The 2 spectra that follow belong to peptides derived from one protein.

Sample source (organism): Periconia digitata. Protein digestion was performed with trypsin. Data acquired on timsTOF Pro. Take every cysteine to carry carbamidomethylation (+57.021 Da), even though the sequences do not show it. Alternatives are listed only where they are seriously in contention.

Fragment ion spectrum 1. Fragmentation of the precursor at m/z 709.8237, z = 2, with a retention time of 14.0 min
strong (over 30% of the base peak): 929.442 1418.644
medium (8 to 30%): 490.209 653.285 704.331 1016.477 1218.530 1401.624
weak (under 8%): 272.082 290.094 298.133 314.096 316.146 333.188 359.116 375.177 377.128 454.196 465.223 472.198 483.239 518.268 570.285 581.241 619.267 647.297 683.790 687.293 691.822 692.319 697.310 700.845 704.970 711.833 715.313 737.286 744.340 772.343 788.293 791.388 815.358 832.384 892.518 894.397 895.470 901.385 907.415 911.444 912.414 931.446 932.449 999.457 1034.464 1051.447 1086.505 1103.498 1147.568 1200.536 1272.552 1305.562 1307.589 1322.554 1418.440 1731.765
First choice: LSDSSPQGEANWK - very high
Peak annotations:
333.188: y2 +WK
518.268: y4 +AN
704.331: y6 +GE
832.384: y7 +Q
929.442: y8 +P
465.223: y8²⁺
1016.477: y9 +S
1103.498: y10 +S
1218.530: y11 +D
1305.562: y12 +S
653.285: y12²⁺
316.146: b3 +LSD
490.209: b5 +SS
715.313: b7 +PQ
772.343: b8 +G
901.385: b9 +E
1272.552: b12 +ANW
815.358: y7-NH3
912.414: y8-NH3
999.457: y9-NH3
298.133: b3-H2O
472.198: b5-H2O
697.310: b7-H2O
1418.644: precursor
290.094: internal-SDS
377.128: internal-SDSS

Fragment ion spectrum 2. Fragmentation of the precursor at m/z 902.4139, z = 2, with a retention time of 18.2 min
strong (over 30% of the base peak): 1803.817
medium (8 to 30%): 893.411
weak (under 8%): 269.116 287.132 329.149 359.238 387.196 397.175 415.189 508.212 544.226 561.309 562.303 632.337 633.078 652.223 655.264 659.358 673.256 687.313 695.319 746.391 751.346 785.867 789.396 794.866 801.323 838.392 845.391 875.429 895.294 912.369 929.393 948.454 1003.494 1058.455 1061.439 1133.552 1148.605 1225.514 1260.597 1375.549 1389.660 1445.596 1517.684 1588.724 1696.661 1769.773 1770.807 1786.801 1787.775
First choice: NTAQEQEQENAMALAR - very high
Peak annotations:
359.238: y3 +LAR
561.309: y5 +MA
632.337: y6 +A
746.391: y7 +N
875.429: y8 +E
1003.494: y9 +Q
1260.597: y11 +QE
1389.660: y12 +E
695.319: y12²⁺
1517.684: y13 +Q
1588.724: y14 +A
794.866: y14²⁺
845.391: y15²⁺ +T
287.132: b3 +NTA
415.189: b4 +Q
544.226: b5 +E
801.323: b7 +QE
929.393: b8 +Q
1445.596: b13
785.867: y14-H2O²⁺
397.175: b4-H2O
655.264: b6-NH3
912.369: b8-NH3
1225.514: b11-H2O
387.196: a4
893.411: precursor-H2O²⁺
1803.817: precursor

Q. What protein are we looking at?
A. ATP-dependent RNA helicase DHH1 (PDIGIT_LOCUS11603, A0A9W4UM35).

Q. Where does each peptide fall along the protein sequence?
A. LSDSSPQGEANWK (14-26), NTAQEQEQENAMALAR (437-452).

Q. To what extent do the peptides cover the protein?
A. covered=29; length=512 residues; coverage=6%